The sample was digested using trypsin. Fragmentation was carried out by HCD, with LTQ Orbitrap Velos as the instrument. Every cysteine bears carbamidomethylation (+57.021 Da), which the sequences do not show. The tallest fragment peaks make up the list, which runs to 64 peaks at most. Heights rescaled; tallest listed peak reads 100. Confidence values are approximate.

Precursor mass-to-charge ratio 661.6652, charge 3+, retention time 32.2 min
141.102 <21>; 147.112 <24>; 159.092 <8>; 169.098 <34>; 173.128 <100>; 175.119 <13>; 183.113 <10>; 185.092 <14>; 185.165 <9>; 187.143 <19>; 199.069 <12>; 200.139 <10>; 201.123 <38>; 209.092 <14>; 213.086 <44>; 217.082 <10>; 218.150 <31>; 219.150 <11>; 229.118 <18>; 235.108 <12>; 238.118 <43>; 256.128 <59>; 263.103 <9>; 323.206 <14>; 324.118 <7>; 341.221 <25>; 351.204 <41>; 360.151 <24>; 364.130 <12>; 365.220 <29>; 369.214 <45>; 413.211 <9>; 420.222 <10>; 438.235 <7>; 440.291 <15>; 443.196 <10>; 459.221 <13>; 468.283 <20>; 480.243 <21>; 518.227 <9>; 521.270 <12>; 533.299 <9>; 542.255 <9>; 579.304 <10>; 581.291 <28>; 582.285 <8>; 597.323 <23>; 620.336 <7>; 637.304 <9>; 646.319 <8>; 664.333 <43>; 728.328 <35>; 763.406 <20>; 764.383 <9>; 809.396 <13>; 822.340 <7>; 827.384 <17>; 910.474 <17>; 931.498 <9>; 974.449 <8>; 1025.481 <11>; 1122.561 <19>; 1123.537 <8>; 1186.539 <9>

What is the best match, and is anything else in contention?
SLPASLVEPDFVM(+15.99)TDFAK (confidence 99%)

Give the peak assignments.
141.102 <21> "?"; 147.112 <24> "y1"; 159.092 <8> "?"; 169.098 <34> "?"; 173.128 <100> "a2"; 175.119 <13> "?"; 183.113 <10> "y3(2+)"; 185.092 <14> "?"; 185.165 <9> "?"; 187.143 <19> "?"; 199.069 <12> "?"; 200.139 <10> "y2-H2O"; 201.123 <38> "b2"; 209.092 <14> "?"; 213.086 <44> "?"; 217.082 <10> "?"; 218.150 <31> "y2"; 219.150 <11> "?"; 229.118 <18> "?"; 235.108 <12> "?"; 238.118 <43> "int(PAS-H2O)"; 256.128 <59> "int(PAS)"; 263.103 <9> "?"; 323.206 <14> "?"; 324.118 <7> "?"; 341.221 <25> "?"; 351.204 <41> "b4-H2O"; 360.151 <24> "?"; 364.130 <12> "?"; 365.220 <29> "y3"; 369.214 <45> "b4"; 413.211 <9> "?"; 420.222 <10> "?"; 438.235 <7> "b5-H2O"; 440.291 <15> "?"; 443.196 <10> "?"; 459.221 <13> "int(PDFV)"; 468.283 <20> "int(PASLV)"; 480.243 <21> "y4"; 518.227 <9> "?"; 521.270 <12> "?"; 533.299 <9> "?"; 542.255 <9> "?"; 579.304 <10> "?"; 581.291 <28> "y5"; 582.285 <8> "?"; 597.323 <23> "int(PASLVE)"; 620.336 <7> "?"; 637.304 <9> "?"; 646.319 <8> "?"; 664.333 <43> "y6-CH4SO"; 728.328 <35> "y6"; 763.406 <20> "?"; 764.383 <9> "y13(2+)"; 809.396 <13> "y7-H2O"; 822.340 <7> "?"; 827.384 <17> "y7"; 910.474 <17> "?"; 931.498 <9> "?"; 974.449 <8> "y8"; 1025.481 <11> "?"; 1122.561 <19> "?"; 1123.537 <8> "?"; 1186.539 <9> "y10"